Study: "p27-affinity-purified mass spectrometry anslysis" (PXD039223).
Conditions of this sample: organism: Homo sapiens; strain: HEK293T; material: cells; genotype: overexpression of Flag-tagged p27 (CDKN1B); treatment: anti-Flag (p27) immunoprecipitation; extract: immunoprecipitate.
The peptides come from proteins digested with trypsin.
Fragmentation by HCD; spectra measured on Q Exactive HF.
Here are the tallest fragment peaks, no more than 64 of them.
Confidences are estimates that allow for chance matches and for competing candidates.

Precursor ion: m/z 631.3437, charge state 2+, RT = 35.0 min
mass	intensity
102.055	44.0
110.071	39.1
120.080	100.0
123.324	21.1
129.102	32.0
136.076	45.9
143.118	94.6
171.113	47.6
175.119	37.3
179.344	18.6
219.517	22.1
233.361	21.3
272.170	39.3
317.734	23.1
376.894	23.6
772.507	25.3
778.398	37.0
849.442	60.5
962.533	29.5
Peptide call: GLELAETIYPR (uncertain) / GLELAETLYPR (uncertain)
I/L variants: identical fragment masses.
Peak annotations, taking the likeliest candidate:
ion	m/z
y1 +R	175.12
y2 +P	272.17
y6	778.40
y7 +A	849.44
y8 +L	962.53
b2 +GL	171.11
a2	143.12
imm E	102.06
imm Y	136.08